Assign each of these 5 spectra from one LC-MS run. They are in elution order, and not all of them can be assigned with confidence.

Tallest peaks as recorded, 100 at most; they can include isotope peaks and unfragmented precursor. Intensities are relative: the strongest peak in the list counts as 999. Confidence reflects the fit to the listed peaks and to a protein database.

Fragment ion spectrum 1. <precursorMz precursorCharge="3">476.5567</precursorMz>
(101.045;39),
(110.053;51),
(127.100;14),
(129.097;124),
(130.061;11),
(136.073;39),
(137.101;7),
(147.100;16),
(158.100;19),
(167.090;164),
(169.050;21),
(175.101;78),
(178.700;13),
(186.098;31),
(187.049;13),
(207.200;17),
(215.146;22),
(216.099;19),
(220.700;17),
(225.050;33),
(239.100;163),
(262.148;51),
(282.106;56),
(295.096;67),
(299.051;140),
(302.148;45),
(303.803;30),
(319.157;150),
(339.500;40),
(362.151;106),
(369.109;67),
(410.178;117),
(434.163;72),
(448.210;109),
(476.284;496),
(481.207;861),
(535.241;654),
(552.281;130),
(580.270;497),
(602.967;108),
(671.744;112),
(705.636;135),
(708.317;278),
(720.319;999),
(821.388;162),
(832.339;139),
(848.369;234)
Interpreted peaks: 262.148 y2+ | 448.210 y4+ | 535.241 y5+ | 720.319 y7+ | 848.369 y8+ | 410.178 b3+ | 481.207 b4+ | 580.270 b5+ | 708.317 b6+ | 302.148 y3-NH3+ | 216.099 y4-NH3++ | 167.090 a1+ | 552.281 a5+
Top hit: (+57.02)-HSQAVQGQSEGSR, probability 40% or H(+57.02)SQAVQGQSEGSR, probability 35% or none of these, probability 25%
Same sequence; the site is what is uncertain.

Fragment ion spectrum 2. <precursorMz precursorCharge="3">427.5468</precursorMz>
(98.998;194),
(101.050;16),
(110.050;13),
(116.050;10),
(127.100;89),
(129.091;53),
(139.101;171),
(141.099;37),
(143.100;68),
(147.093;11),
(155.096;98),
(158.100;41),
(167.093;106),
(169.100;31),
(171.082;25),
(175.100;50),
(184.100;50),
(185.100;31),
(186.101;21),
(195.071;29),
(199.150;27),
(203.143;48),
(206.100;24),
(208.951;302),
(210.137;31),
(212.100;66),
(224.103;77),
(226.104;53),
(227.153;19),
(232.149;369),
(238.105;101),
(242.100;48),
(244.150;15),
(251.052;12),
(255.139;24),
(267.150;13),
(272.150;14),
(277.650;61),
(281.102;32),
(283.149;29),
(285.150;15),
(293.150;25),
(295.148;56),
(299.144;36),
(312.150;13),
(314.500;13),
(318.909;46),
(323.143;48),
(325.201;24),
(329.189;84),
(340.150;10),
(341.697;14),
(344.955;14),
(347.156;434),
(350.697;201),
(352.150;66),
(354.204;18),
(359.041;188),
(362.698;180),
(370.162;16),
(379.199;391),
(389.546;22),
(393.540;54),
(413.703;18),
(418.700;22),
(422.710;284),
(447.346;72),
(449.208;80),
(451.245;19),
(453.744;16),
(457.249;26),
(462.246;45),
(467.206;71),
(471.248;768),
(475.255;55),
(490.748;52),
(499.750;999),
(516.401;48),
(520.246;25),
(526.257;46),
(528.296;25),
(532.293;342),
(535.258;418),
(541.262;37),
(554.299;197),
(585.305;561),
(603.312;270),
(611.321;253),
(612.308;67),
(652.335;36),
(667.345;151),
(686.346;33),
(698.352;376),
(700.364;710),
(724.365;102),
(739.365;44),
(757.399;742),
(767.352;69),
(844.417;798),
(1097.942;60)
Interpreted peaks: 232.149 y2+ | 347.156 y3+ | 475.255 y4+ | 532.293 y5+ | 603.312 y6+ | 700.364 y7+ | 350.697 y7++ | 757.399 y8+ | 379.199 y8++ | 844.417 y9+ | 422.710 y9++ | 471.248 y10++ | 499.750 y11++ | 535.258 y12++ | 212.100 b2+ | 283.149 b3+ | 340.150 b4+ | 457.249 y4-H2O+ | 585.305 y6-H2O+ | 293.150 y6-H2O++ | 341.697 y7-H2O++ | 739.365 y8-H2O+ | 413.703 y9-H2O++ | 462.246 y10-H2O++ | 490.748 y11-H2O++ | 526.257 y12-H2O++ | 184.100 a2+ | 255.139 a3+ | 354.204 PAGK internal
Top hit: (+57.02)-GPAGPSGPAGKDGR, probability 65% or none of these, probability 35%

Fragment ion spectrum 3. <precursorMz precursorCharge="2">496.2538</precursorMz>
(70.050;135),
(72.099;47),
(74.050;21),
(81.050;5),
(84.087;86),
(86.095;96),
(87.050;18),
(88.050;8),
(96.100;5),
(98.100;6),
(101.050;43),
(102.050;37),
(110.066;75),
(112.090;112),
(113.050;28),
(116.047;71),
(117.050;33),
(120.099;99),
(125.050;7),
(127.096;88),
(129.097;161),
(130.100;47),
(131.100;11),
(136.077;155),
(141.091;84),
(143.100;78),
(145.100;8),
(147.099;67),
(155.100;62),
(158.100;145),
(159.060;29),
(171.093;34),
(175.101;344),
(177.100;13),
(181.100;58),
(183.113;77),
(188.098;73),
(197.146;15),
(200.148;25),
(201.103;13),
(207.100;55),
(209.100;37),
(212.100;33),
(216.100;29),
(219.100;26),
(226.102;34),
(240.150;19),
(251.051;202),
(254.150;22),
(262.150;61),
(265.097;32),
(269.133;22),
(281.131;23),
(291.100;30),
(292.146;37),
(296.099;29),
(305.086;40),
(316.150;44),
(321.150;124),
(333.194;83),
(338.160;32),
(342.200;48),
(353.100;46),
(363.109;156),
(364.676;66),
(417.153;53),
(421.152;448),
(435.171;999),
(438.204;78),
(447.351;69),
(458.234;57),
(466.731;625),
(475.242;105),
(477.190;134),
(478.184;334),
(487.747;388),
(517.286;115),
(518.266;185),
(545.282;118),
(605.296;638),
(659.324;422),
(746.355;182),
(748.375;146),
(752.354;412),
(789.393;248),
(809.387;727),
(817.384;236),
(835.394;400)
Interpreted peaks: 518.266 y5+ | 605.296 y6+ | 809.387 y8+ | 545.282 b5+ | 659.324 b6+ | 746.355 b7+ | 817.384 b8+ | 364.676 b7-H2O++ | 517.286 a5+ | 789.393 a8+ | 487.747 prec-NH3++ | 112.090 R-NH3 immonium
Top hit: (+26.02)-RGFSANSAR, probability 80% or none of these, probability 20%

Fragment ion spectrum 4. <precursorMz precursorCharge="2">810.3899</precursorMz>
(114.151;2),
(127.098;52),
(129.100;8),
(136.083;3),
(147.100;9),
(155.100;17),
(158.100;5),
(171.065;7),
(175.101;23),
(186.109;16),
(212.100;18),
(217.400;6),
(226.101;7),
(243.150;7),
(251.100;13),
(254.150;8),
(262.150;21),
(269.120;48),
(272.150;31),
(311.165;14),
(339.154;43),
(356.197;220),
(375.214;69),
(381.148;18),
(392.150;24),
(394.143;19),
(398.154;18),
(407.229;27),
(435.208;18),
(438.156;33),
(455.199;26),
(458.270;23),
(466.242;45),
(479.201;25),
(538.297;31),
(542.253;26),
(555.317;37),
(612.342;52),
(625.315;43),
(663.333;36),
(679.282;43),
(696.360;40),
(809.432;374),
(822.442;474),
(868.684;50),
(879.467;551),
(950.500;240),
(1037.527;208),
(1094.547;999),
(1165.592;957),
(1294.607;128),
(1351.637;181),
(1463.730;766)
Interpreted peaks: 458.270 y4+ | 555.317 y5+ | 612.342 y6+ | 822.442 y8+ | 879.467 y9+ | 950.500 y10+ | 1037.527 y11+ | 1094.547 y12+ | 1165.592 y13+ | 1294.607 y14+ | 1351.637 y15+ | 269.120 b3+ | 538.297 y5-NH3+ | 438.156 b5-NH3+ | 212.100 PN internal
Top hit: GPNGEAGSAGPP(+15.99)GPP(+15.99)GLR, probability 70% or none of these, probability 30%

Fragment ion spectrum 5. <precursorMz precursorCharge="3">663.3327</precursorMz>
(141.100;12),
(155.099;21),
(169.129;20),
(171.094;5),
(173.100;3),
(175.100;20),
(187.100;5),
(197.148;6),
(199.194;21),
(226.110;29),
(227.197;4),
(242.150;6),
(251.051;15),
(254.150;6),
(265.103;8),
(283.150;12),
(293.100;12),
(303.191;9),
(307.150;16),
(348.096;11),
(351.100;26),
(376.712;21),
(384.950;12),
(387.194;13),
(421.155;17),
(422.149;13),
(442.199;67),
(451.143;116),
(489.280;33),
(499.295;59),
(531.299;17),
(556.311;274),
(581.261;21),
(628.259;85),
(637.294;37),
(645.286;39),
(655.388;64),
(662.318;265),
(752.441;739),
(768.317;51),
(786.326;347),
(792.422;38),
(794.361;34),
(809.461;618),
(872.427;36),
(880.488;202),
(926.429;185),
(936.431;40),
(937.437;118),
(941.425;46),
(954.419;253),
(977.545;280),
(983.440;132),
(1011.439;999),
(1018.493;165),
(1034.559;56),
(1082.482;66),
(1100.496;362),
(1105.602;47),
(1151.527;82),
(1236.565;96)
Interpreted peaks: 499.295 y5+ | 556.311 y6+ | 655.388 y7+ | 752.441 y8+ | 376.712 y8++ | 809.461 y9+ | 880.488 y10+ | 977.545 y11+ | 489.280 y11++ | 1034.559 y12+ | 1105.602 y13+ | 442.199 b4+ | 628.259 b6+ | 786.326 b8+ | 954.419 b10+ | 1011.439 b11+ | 1236.565 b14+ | 792.422 y9-NH3+ | 768.317 b8-H2O+ | 936.431 b10-H2O+ | 581.261 b13-H2O++ | 926.429 a10+ | 983.440 a11+ | 254.150 GPV internal
Top hit: (+26.02)-SGDRGETGPAGPAGPVGPVGAR, probability 80% or none of these, probability 20%

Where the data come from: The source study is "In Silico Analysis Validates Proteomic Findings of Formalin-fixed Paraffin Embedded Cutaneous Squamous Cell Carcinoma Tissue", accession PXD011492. This sample is of Homo sapiens origin. Sample details: material: skin tissue, formalin-fixed paraffin-embedded, laser-capture microdissected; clinical group: normal skin. Proteins were cut into peptides with trypsin. The instrument used was LTQ Orbitrap.